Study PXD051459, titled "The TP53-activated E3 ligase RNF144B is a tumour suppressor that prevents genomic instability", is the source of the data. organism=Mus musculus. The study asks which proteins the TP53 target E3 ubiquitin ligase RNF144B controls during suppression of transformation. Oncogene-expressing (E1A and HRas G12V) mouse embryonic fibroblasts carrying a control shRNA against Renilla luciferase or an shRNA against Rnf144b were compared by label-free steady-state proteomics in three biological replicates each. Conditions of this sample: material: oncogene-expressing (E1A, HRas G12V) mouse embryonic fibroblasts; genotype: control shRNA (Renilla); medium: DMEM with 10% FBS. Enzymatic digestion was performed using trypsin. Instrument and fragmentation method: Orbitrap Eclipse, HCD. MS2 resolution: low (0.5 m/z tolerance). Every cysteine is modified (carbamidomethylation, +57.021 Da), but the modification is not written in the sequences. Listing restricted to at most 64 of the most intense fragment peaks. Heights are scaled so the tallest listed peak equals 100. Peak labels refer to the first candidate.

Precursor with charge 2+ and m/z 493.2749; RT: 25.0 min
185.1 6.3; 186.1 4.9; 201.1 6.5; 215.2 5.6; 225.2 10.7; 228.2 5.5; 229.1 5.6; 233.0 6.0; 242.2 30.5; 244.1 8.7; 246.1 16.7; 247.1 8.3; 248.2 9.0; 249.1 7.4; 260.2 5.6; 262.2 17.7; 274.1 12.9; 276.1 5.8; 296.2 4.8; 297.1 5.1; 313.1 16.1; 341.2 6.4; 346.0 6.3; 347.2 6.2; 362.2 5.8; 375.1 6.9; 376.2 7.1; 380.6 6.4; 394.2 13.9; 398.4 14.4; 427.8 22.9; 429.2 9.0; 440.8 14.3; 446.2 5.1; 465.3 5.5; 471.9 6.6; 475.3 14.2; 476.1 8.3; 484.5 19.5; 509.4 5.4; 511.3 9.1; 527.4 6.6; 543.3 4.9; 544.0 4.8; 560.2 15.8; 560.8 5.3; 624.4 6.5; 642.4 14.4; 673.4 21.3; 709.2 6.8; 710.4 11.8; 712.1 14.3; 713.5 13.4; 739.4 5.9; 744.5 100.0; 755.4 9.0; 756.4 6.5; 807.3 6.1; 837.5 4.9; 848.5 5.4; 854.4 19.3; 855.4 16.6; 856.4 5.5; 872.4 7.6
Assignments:
246.1	y2
375.1	y3
446.2	y4
560.2	y5
673.4	y6
744.5	y7
872.4	y8
242.2	b2
313.1	b3
228.2	y2-H2O
229.1	y2-NH3
429.2	y4-NH3
543.3	y5-NH3
854.4	y8-H2O
225.2	b2-NH3
296.2	b3-NH3
484.5	precursor-H2O^2
Suggested sequence: LQALNAEAR
Probability: 0.99
Elemental formula: C41H72N14O14
Mass error: +0.0 ppm
Intensity explained: 42%
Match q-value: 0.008
From protein: Up-regulator of cell proliferation (Urgcp, Q5NCI0)
Location: 122-130
Taxon: Mus musculus
Neutral mass: 984.535 Da
Residues the ladder does not order: A8-R9